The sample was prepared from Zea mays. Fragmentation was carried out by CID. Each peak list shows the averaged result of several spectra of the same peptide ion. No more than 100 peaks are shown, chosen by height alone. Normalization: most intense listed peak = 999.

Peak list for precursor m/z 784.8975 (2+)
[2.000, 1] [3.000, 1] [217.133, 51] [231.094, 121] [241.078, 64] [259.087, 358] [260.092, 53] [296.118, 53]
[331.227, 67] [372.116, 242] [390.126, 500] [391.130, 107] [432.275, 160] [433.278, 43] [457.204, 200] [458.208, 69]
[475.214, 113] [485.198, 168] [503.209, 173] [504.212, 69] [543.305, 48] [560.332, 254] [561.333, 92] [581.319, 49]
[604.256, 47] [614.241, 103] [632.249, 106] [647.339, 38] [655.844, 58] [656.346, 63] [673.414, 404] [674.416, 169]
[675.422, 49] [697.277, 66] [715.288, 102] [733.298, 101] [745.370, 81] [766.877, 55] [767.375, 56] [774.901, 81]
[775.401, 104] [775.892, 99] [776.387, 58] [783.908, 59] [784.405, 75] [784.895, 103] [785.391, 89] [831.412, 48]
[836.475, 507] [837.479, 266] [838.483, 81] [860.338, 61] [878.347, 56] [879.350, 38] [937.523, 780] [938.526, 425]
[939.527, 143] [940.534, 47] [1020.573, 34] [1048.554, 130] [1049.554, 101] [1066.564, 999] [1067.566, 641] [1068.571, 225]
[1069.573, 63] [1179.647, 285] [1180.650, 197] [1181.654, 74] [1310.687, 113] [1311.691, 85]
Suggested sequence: EEMIETYLQTLAK, probability 0.99
Formula: C69H113N15O24S
Theoretical neutral mass: 1567.7804 Da
Intensity explained: 88%
Fragment annotation:
331.23 → y(3)
432.28 → y(4)
560.33 → y(5)
673.41 → y(6)
836.48 → y(7)
937.52 → y(8)
1066.56 → y(9)
1179.65 → y(10)
1310.69 → y(11)
655.84 → y(11)++
259.09 → b(2)
390.13 → b(3)
503.21 → b(4)
632.25 → b(5)
733.30 → b(6)
543.31 → y(5)-NH3
1048.55 → y(9)-H2O
581.32 → y(10)-H2O++
647.34 → y(11)-NH3++
241.08 → b(2)-H2O
372.12 → b(3)-H2O
485.20 → b(4)-H2O
614.24 → b(5)-H2O
715.29 → b(6)-H2O
878.35 → b(7)-H2O
231.09 → a(2)
475.21 → a(4)
604.26 → a(5)
784.90 → prec++
260.09 → b(2) M+1
391.13 → b(3) M+1
433.28 → y(4) M+1
504.21 → b(4) M+1
561.33 → y(5) M+1
656.35 → y(11)++ M+1
674.42 → y(6) M+1
675.42 → y(6) M+2
785.39 → prec++ M+1
837.48 → y(7) M+1
838.48 → y(7) M+2
879.35 → b(7)-H2O M+1
938.53 → y(8) M+1
939.53 → y(8) M+2
940.53 → y(8) M+3
1049.55 → y(9)-H2O M+1
1067.57 → y(9) M+1
1068.57 → y(9) M+2
1069.57 → y(9) M+3
1180.65 → y(10) M+1
1181.65 → y(10) M+2
1311.69 → y(11) M+1